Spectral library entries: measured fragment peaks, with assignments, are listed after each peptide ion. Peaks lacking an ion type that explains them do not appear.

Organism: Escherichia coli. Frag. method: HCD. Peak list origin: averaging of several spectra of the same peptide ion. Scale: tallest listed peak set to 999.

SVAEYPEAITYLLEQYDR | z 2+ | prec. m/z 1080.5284
102.055  57 [immonium E]
136.076  429 [immonium Y]
158.093  56 [y1-NH3]
159.113  574 [a2]
171.113  84 [internal VA]
175.119  539 [y1]
187.108  829 [b2]
199.108  152 [internal PE-CO]
227.103  344 [internal PE]
233.129  40 [internal YP-CO]
240.135  84 [b3-H2O]
247.109  63 [internal TY-H2O]
258.145  688 [b3]
261.123  56 [internal YP]
265.119  115 [internal TY]
273.120  55 [y2-NH3]
277.155  155 [internal YL]
290.147  59 [y2]
293.114  60 [internal EY]
298.140  614 [internal PEA]
300.156  58 [internal VAE]
359.193  152 [a4]
364.152  119 [internal AEY]
369.177  88 [b4-H2O]
387.188  317 [b4]
411.225  154 [internal PEAI]
453.210  75 [y3]
512.274  63 [internal PEAIT]
581.269  236 [y4]
710.312  129 [y5]
823.396  163 [y6]
936.478  176 [y7]
1099.545  206 [y8]
1200.591  450 [y9]
1313.680  222 [y10]
1384.714  213 [y11]
1513.762  117 [y12]
1610.808  999 [y13]
1773.883  118 [y14]
Probability correct: 0.99